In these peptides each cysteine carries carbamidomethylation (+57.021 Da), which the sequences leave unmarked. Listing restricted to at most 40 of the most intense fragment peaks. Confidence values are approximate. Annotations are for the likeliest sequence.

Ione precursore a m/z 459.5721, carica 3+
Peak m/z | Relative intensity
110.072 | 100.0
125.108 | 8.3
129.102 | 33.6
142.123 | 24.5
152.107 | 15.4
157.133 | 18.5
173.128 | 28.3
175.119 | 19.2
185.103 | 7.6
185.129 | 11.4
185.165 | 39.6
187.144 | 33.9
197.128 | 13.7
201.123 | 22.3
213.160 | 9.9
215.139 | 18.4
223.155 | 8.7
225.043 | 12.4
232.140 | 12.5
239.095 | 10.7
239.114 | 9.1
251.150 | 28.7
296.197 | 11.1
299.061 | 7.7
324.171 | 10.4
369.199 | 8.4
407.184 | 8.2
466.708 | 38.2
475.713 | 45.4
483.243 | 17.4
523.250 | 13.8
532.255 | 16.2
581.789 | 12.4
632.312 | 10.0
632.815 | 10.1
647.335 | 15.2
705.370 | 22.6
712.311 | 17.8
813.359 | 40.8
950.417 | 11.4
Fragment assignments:
- y1, 175.119
- y2, 232.140
- y3, 369.199
- y3++, 185.103
- y4, 483.243
- y6, 712.311
- y7, 813.359
- y7++, 407.184
- y8, 950.417
- y8++, 475.713
- y9++, 532.255
- y10++, 581.789
- y11++, 632.312
- b2, 215.139
- y8-H2O++, 466.708
- y9-H2O++, 523.250
- b2-H2O, 197.128
- b3-H2O, 296.197
- a2, 187.144
- internal-TV-CO, 173.128
- internal-VL-CO, 185.165
- internal-TV, 201.123
- internal-VL, 213.160
- internal-LH-CO, 223.155
- internal-HT, 239.114
- internal-LH, 251.150
- immonium H, 110.072
- y11++ isotope, 632.815
Candidate: LTVLHTNDNHGR
How sure: 0.99
Runners-up: none
Modifications: none; Theoretical neutral mass: 1375.6957 Da; Matched intensity: 76%; Backbone bonds with an ion: 10 of 11; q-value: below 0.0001; Protein match: 5'-nucleotidase (nutA, B6EHI5); Neutral mass: 1375.694 Da

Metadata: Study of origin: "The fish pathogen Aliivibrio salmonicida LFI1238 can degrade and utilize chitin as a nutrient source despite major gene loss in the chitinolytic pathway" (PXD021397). The sample is from Aliivibrio salmonicida LFI1238. Conditions of this sample: strain: LFI1238; medium: minimal medium with 1% beta-chitin as sole carbon source; time: mid-exponential phase. The peptides come from proteins digested with trypsin. Mass spectrometer Q Exactive, fragmentation HCD.